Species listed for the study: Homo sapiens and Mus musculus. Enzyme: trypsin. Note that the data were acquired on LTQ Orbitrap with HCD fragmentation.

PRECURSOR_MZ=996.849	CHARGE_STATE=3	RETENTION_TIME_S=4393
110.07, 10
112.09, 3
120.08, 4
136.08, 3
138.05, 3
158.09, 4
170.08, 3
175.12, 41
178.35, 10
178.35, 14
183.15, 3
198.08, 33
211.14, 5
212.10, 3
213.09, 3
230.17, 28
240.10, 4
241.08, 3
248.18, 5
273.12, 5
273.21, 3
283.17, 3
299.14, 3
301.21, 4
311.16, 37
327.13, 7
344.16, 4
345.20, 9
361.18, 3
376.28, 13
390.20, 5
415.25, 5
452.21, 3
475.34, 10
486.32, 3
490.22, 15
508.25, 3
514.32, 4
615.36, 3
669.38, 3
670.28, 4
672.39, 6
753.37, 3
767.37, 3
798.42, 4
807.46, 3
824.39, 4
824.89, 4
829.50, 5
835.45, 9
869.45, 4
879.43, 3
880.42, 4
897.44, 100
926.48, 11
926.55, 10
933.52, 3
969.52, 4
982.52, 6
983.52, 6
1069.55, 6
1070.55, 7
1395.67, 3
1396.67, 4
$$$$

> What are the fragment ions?
376.28 -> y1 +K[+229.1629]; 475.34 -> y2 +V; 829.50 -> y6; 926.55 -> y7 +P; 301.21 -> b1 +[+229.1629]-A; 415.25 -> b2 +N; 514.32 -> b3 +V; 615.36 -> b4 +T; 672.39 -> b5 +G; 835.45 -> b6 +Y; 982.52 -> b7 +F; 1069.55 -> b8 +S; 1395.67 -> b11 +PND; 273.21 -> a1; 486.32 -> a3; 807.46 -> a6; 110.07 -> H immonium; 120.08 -> F immonium; 136.08 -> Y immonium; 230.17 -> cleaved tag; 983.52 -> b7 iso1; 1070.55 -> b8 iso1; 1396.67 -> b11 iso1

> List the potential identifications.
[+229.1629]-ANVTGYFSPNDHNVVSMPPAADVK[+229.1629]
ID confidence: 0.99
Could also be: -

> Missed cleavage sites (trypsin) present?
Zero missed sites.

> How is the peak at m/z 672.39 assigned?
It is b5 at m/z 672.39: the first 5 residues (ANVTG), charge 1+.

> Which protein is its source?
Rho GTPase-activating protein 32 (ARHGAP32, A7KAX9, Homo sapiens), residues 1713 to 1736.

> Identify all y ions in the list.
y1, y2, y6 and y7.